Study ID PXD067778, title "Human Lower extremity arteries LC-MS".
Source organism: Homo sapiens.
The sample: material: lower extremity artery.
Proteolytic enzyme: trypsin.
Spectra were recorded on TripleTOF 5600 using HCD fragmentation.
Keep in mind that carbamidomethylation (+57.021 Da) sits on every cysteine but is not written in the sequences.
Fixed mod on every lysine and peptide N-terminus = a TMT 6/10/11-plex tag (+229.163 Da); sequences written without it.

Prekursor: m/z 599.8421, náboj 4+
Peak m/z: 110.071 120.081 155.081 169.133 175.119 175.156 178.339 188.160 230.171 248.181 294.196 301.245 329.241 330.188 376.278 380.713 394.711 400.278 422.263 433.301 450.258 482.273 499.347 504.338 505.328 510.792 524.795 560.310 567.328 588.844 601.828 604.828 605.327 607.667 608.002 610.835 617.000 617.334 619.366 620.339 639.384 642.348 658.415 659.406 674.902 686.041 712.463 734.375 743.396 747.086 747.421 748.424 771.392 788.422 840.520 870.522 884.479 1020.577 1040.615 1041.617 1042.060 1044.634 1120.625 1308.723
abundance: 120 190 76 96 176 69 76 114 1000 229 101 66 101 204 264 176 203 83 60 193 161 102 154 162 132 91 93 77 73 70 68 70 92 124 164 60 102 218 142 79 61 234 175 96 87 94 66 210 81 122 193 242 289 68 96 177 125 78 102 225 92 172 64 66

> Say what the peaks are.
120.081,immonium F
230.171,cleaved tag
330.188,b4²⁺
376.278,y1
394.711,b5²⁺
450.258,y8³⁺
505.328,y2
524.795,b7²⁺
560.310,b8²⁺
588.844,y6²⁺
601.828,b9-H2O²⁺
610.835,b9²⁺
619.366,y3
639.384,y7²⁺
642.348,b4-NH3
674.902,y8²⁺
748.424,y9²⁺
771.392,b5-NH3
788.422,b5
884.479,b6-NH3

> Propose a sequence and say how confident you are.
ASRDEIFATAKENEK
Probability correct: 99%

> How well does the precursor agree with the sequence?
Referenced to the computed m/z of 599.8402, the error is +3.2 ppm.

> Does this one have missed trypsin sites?
Cleavage was missed after R3 and K11, for a total of 2.

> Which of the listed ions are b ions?
b4, b5, b7, b8 and b9.